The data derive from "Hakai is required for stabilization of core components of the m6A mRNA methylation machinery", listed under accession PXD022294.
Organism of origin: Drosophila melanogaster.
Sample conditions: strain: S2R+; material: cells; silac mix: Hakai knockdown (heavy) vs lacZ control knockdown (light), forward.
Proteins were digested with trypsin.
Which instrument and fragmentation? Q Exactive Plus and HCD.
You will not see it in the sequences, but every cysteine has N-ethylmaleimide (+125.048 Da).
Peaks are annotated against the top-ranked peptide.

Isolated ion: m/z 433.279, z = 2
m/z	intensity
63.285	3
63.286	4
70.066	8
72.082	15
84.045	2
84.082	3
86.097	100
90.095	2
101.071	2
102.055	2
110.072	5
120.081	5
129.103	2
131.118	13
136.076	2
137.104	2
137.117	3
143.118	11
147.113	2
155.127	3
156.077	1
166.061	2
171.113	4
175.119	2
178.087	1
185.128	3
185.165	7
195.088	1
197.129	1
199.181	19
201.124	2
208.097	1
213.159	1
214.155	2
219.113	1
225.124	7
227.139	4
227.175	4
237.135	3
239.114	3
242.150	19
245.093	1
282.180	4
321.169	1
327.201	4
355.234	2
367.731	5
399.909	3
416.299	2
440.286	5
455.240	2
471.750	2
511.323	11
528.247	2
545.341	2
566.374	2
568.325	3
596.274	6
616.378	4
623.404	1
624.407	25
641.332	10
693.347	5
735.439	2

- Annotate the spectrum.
  185.128 (y1 +R[+10.0083]), 327.201 (y3 +AA), 440.286 (y4 +L), 511.323 (y5 +A), 624.407 (y6 +L), 242.150 (b2 +LQ), 355.234 (b3 +L), 735.439 (y7-NH3), 225.124 (b2-NH3), 214.155 (a2), 84.045 (Imm-Q-NH3), 86.097 (Imm-L/I), 101.071 (Imm-Q)

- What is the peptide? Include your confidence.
  LQLALAAR[+10.0083]
How sure: near certain

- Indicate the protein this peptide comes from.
  Moesin/ezrin/radixin homolog 1 (Moe, P46150), residues 324 to 331 (shared; other genes: 1).

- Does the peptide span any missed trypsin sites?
  Count: 0.